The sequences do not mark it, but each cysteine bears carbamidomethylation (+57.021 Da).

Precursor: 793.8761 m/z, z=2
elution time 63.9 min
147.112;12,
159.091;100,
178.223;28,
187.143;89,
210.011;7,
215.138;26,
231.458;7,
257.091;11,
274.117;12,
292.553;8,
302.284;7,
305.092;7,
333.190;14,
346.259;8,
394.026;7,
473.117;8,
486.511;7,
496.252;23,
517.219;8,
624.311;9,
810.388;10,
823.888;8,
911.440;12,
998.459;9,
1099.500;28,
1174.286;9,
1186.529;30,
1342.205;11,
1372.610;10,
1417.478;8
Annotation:
y1	147.112
y2	333.190
y3	496.252
y4	624.311
y5	810.388
y6	911.440
y8	1099.500
y9	1186.529
y10	1372.610
b2	215.138
a2	187.143
internal WS	274.117
immonium W	159.091
First choice: TLWSGMTWQYWK
Probability correct: 0.99
Mods: none | Calculated monoisotopic mass: 1585.7388 Da | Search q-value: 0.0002

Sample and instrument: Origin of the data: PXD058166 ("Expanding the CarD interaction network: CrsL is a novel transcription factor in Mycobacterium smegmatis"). The sample analysed here came from Mycolicibacterium smegmatis. Sample conditions: material: cells; genotype: CarD-FLAG; treatment: anhydrotetracycline induction; dose: 1 ng/mL anhydrotetracycline; time: stationary phase (24 h); medium: Middlebrook 7H9 with 0.2% glycerol and 0.05% Tween 80; extract: anti-FLAG immunoprecipitation eluate. The proteins had been digested by trypsin. Run on Orbitrap Fusion Lumos, fragmented with HCD.